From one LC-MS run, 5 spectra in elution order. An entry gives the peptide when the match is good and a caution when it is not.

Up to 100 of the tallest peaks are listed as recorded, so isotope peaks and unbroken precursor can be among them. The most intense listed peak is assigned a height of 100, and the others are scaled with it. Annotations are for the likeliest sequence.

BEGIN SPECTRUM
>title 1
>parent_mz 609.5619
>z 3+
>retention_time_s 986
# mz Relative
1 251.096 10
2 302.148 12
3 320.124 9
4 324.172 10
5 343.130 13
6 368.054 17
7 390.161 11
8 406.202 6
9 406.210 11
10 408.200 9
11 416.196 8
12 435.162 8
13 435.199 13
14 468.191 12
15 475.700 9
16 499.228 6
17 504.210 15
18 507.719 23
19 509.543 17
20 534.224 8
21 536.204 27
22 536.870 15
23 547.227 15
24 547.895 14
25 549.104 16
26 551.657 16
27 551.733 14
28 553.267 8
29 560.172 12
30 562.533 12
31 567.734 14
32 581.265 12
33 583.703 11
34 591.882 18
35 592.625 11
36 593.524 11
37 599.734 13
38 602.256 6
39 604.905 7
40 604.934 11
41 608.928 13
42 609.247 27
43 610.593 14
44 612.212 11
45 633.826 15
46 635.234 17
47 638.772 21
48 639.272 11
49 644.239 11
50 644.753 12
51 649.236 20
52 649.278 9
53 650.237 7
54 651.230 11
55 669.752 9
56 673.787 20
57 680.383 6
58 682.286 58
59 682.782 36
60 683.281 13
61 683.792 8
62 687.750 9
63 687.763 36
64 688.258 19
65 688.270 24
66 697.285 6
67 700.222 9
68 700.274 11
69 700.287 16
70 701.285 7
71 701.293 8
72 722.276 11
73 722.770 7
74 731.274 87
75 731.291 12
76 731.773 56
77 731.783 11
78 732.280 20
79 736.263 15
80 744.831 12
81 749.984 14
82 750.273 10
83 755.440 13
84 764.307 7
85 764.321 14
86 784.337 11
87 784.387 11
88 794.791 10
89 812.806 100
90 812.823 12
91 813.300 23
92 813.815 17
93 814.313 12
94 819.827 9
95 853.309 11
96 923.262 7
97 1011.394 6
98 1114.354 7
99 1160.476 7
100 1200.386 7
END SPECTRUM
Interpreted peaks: 406.20 is y4, 649.24 is y5, 644.24 is y10++, 687.76 is y11++, 731.27 is y12++, 812.81 is y13++, 302.15 is y3-NH3, 551.73 is y9-H3PO4++, 635.23 is y10-H2O++, 638.77 is y11-H3PO4++, 682.29 is y12-H3PO4++, 722.28 is y12-H2O++, 639.27 is y11-H3PO4++ 13C, 650.24 is y5 13C, 682.78 is y12-H3PO4++ 13C, 683.28 is y12-H3PO4++ 13C2, 688.27 is y11++ 13C, 731.77 is y12++ 13C, 732.28 is y12++ 13C2
Matches: {"DSYSSSRS(ph)DLY(ph)SSGR": "90%", "DSYSSS(ph)RSDLY(ph)SSGR": "10%"}
The fragments leave the site open.
Mods: phosphorylation on S8 and phosphorylation on Y11 | Share of listed intensity explained: 37%

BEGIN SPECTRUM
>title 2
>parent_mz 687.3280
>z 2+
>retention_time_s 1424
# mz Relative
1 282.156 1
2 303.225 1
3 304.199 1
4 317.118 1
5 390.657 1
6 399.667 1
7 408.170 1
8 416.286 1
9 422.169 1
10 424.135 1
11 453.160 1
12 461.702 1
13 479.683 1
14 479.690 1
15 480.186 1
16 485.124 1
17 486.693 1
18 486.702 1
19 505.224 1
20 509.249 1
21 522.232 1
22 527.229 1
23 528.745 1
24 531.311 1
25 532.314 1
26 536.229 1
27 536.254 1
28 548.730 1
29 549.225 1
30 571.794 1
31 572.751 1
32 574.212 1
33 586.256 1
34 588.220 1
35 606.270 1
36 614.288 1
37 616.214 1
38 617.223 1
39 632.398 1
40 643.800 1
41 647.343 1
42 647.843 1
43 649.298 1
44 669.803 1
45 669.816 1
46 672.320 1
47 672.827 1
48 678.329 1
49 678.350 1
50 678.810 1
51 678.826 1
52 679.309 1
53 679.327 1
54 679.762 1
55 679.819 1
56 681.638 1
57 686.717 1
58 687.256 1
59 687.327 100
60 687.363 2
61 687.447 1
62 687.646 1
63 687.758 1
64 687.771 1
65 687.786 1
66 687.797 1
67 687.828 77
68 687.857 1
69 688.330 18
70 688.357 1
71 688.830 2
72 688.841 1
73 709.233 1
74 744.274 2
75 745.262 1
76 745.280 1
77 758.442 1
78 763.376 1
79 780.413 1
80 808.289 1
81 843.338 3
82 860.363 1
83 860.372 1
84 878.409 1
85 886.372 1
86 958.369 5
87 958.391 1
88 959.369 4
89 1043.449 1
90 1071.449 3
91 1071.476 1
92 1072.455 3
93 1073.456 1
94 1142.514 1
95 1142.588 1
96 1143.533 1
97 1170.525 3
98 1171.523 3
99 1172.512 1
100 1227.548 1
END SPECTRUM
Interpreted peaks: 416.29 is y4, 531.31 is y5, 758.44 is y7, 643.80 is y10++, 616.21 is b4, 744.27 is b5, 843.34 is b6, 422.17 is b6++, 958.37 is b7, 479.69 is b7++, 1071.45 is b8, 536.23 is b8++, 1170.53 is b9, 1227.55 is b10, 527.23 is b8-H2O++, 588.22 is a4, 1043.45 is a8, 678.33 is precursor-H2O++, 678.81 is precursor-NH3++, 687.33 is precursor++, 678.83 is precursor-H2O++ 13C, 679.33 is precursor-H2O++ 13C2, 745.28 is b5 13C, 959.37 is b7 13C, 1072.46 is b8 13C, 1073.46 is b8 13C2, 1171.52 is b9 13C
Matches: {"SRY(ph)EQVDLVGK": "99%"}
Mods: phosphorylation on Y3 | Share of listed intensity explained: 50% | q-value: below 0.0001

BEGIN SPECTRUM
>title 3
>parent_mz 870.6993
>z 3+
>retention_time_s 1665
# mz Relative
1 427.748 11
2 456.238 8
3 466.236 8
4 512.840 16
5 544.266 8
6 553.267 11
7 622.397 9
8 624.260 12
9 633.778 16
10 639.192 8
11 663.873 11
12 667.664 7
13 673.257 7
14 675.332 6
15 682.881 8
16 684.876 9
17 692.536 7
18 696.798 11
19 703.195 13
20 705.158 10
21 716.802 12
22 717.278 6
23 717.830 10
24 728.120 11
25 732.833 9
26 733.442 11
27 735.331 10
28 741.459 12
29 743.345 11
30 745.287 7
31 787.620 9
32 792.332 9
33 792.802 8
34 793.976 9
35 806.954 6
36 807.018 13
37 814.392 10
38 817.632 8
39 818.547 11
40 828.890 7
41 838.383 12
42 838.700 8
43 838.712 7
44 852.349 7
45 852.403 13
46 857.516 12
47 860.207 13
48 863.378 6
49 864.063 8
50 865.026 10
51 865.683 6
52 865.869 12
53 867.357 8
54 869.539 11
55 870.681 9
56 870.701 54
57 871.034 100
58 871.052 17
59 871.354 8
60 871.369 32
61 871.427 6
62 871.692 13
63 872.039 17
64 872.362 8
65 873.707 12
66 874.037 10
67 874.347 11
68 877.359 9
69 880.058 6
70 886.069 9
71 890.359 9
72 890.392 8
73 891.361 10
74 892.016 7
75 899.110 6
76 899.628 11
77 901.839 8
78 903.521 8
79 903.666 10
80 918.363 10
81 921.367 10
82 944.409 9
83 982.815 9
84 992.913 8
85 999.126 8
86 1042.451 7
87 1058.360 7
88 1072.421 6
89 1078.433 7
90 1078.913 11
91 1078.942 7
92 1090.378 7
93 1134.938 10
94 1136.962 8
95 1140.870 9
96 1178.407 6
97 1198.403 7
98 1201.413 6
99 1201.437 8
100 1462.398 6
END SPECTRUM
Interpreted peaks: 675.33 is y5, 673.26 is y11++, 745.29 is y13++, 1134.94 is y21++, 918.36 is y17-H2O++, 877.36 is b8-NH3, 865.03 is precursor-NH3+++, 870.70 is precursor+++, 871.03 is precursor+++ 13C, 871.37 is precursor+++ 13C2
Matches: {"VLENGEDHGVAGSPAS(ph)PAS(ph)IEEER": "70%", "VLENGEDHGVAGS(ph)PASPAS(ph)IEEER": "20%"}
The fragments leave the site open.

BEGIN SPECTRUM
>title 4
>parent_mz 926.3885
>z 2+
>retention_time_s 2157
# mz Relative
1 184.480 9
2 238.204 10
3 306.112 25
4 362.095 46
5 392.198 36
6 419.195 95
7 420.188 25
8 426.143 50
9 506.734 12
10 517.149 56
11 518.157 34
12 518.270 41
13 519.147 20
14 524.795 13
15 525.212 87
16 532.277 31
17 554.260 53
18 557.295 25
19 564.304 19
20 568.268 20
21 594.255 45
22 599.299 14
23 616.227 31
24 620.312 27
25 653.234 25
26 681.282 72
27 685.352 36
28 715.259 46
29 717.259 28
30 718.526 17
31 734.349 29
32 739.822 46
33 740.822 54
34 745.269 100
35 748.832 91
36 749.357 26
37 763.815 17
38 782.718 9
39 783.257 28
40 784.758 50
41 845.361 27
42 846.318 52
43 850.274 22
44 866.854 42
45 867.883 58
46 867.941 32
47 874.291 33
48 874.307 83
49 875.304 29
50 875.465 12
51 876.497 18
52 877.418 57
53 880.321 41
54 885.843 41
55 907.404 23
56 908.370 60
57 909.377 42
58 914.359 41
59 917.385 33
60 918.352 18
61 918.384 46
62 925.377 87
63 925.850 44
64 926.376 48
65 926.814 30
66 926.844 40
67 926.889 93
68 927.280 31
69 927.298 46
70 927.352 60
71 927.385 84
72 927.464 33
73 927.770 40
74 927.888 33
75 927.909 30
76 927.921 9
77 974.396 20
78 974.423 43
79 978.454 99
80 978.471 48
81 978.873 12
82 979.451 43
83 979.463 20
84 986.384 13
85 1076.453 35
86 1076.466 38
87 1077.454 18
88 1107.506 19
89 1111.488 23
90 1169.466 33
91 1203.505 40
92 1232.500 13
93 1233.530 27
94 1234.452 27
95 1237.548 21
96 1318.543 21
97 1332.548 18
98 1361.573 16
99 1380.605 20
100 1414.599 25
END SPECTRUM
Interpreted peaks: 734.35 is y7, 978.47 is y9, 1107.51 is y10, 554.26 is y10++, 517.15 is b3, 616.23 is b4, 745.27 is b5, 874.31 is b6, 739.82 is y13-NH3++, 846.32 is a6, 877.42 is precursor-H3PO4++, 917.39 is precursor-H2O++, 875.30 is b6 13C
Matches: {"Y(ph)IC(cam)VEEPFDGTNTAR": "90%"}
Mods: phosphorylation on Y1 and carbamidomethylation on C3 | Share of listed intensity explained: 17% | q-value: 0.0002

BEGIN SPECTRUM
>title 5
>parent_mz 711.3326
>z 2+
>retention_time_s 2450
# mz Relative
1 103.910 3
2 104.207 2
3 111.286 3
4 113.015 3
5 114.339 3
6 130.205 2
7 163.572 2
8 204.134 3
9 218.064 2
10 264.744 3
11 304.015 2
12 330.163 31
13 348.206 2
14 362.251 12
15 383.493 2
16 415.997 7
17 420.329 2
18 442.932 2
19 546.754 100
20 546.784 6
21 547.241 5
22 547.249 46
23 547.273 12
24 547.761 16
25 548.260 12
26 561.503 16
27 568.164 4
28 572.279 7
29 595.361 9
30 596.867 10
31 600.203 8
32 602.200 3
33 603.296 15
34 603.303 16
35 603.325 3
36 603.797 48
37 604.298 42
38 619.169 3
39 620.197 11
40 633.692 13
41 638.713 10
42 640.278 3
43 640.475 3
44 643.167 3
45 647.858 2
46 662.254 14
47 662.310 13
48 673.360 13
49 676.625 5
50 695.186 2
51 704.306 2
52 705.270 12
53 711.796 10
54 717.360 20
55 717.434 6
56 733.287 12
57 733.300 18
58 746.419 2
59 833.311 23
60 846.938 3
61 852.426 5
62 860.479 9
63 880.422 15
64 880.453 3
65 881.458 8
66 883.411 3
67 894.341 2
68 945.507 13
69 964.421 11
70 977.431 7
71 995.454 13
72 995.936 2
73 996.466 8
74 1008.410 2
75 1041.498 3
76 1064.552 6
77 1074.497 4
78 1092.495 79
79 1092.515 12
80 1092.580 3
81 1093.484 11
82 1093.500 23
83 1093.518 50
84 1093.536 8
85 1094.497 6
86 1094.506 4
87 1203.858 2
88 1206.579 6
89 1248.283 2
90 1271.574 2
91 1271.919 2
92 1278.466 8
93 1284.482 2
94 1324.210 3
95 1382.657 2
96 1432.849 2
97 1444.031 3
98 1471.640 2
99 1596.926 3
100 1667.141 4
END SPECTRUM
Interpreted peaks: 717.36 is y5, 880.42 is y6, 995.45 is y7, 1092.50 is y8, 546.75 is y8++, 603.30 is y9++, 330.16 is b3, 977.43 is y7-H2O, 1074.50 is y8-H2O, 833.31 is int(PDYY(ph)LT), 996.47 is y7 13C
Matches: {"SELPDYY(ph)LTIK": "95%"}
Mods: phosphorylation on Y7 | Share of listed intensity explained: 31% | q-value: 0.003

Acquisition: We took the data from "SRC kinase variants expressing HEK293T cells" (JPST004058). The sample was obtained from Homo sapiens. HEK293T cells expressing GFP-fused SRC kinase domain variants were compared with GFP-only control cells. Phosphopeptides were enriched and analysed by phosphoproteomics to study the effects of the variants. Sample conditions: strain: HEK293T; material: cell lysate; extract: TiO2 phosphopeptide enrichment. Proteolytic enzyme: trypsin.